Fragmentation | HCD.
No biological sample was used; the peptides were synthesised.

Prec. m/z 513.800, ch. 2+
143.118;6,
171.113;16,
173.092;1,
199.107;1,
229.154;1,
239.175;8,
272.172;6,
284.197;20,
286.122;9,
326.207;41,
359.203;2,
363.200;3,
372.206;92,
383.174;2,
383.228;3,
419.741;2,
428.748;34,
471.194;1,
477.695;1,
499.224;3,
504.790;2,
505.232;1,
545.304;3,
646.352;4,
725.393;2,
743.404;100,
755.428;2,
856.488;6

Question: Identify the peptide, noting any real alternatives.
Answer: GLLPTSVSPR, very high

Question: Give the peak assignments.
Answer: y2 +PR = 272.172, y3 +S = 359.203, y5 +SV = 545.304, y6 +T = 646.352, y7 +P = 743.404, y7++ = 372.206, y8 +L = 856.488, y8++ = 428.748, b2 +GL = 171.113, b3 +L = 284.197, b8 = 755.428, y7-H2O = 725.393, y7-H2O++ = 363.200, y8-H2O++ = 419.741, a2 = 143.118, parent-H2O++ = 504.790, internal PT = 199.107

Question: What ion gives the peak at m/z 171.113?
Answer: Assignment for m/z 171.113: b2, i.e. the first 2 residues (GL), charge 1+.

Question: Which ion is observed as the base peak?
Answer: m/z 743.404 is assigned as y7, that is, the last 7 residues (PTSVSPR), charge 1+.